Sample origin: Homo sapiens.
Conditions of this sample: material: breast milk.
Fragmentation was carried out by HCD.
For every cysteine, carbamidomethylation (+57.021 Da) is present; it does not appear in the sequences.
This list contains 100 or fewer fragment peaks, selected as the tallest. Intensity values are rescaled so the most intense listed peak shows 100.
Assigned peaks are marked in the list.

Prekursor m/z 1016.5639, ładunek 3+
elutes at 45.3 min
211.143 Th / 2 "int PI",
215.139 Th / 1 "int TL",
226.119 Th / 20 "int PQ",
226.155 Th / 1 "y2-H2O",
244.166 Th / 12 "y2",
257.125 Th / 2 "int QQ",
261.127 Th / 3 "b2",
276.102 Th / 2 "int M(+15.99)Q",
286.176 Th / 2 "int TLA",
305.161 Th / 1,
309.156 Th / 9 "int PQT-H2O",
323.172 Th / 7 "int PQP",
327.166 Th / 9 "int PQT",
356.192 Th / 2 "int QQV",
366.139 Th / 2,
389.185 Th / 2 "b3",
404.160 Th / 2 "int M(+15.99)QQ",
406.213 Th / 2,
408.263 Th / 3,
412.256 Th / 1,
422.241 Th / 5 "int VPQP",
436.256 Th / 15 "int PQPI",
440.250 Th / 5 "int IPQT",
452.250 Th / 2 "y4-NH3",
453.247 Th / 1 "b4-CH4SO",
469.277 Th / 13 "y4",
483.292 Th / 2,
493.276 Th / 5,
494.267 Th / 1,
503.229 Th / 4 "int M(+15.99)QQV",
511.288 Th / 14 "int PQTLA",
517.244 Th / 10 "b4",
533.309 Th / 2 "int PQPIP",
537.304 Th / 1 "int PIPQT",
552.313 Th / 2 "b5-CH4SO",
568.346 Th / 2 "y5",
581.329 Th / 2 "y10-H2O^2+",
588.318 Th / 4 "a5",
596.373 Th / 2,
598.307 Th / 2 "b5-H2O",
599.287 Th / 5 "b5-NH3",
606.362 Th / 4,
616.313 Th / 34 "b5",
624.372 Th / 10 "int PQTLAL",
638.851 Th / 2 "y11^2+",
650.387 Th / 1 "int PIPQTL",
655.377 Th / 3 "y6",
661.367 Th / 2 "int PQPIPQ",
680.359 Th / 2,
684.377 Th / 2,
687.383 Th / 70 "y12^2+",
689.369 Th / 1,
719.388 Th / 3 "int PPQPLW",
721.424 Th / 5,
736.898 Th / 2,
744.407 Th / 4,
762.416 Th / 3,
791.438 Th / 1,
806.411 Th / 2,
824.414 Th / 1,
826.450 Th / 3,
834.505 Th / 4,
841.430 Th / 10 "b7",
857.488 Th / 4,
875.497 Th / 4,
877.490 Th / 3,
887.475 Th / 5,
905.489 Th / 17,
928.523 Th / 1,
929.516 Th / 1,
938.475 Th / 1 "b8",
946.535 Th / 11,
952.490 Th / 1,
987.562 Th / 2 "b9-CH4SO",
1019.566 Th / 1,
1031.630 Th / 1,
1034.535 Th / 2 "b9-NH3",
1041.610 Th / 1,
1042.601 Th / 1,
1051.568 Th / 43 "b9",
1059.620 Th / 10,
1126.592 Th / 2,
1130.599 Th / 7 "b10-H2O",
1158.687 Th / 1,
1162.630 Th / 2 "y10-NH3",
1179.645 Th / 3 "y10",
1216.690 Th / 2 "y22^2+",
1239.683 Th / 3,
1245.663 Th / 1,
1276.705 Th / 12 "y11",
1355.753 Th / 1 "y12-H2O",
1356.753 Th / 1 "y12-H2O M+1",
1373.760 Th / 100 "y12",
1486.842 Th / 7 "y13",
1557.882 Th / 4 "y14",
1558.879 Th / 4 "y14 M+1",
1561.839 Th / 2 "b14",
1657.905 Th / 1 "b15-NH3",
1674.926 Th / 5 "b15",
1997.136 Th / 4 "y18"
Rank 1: LM(+15.99)QQVPQPIPQTLALPPQPLWSVPQPK
Certainty: 99%
Next best: nothing close
Error: +0.7 ppm
Intensity explained: 80%
Cleavages seen: 16 of 26
Protein: Beta-casein (CSN2, P05814)
Taxon: Homo sapiens
Residues the ladder does not order: L1-M2, P6-Q7, P10-L13, Q18-W21, P24-Q25, P26-K27